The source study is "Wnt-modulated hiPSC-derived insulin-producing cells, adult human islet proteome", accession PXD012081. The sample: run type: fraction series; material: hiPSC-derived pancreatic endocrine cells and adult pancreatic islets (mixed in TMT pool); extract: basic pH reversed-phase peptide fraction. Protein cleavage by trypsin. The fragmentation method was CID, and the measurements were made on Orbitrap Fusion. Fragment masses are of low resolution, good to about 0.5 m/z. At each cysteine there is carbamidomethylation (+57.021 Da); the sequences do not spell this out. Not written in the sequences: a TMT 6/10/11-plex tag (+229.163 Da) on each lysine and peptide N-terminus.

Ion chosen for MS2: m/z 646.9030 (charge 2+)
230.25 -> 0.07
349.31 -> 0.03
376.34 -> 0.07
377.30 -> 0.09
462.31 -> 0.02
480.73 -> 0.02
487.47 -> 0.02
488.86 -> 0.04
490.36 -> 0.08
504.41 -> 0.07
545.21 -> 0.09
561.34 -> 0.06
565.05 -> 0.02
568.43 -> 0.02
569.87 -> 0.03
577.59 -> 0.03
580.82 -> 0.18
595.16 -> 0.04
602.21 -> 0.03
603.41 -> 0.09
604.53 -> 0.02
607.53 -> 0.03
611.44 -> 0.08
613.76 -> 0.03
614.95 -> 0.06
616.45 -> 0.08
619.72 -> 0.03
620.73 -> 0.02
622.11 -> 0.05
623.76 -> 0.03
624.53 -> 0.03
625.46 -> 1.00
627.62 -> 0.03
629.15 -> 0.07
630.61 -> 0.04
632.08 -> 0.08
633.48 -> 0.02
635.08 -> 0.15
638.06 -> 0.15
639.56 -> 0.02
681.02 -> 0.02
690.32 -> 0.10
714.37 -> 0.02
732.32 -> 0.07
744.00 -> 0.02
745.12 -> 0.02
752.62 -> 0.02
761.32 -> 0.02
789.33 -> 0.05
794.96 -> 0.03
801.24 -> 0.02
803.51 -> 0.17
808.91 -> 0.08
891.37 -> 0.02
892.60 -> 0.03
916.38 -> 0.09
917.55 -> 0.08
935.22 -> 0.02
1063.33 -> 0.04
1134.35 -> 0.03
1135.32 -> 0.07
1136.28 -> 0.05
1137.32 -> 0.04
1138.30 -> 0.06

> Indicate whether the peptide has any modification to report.
No, nothing to report.

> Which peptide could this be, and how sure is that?
FIAEVQK
Chance of being right: 99%
Lower-ranked matches: -

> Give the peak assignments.
376.34  y1 +K
504.41  y2 +Q
603.41  y3 +V
803.51  y5 +AE
377.30  b1 +F
490.36  b2 +I
561.34  b3 +A
690.32  b4 +E
917.55  b6 +VQ
714.37  y4-H2O
349.31  a1
462.31  a2
638.06  prec-H2O²⁺
604.53  y3 13C

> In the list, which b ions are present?
b1, b2, b3, b4 and b6.

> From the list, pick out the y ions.
y1, y2, y3 and y5.

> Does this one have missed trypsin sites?
Missed sites: 0.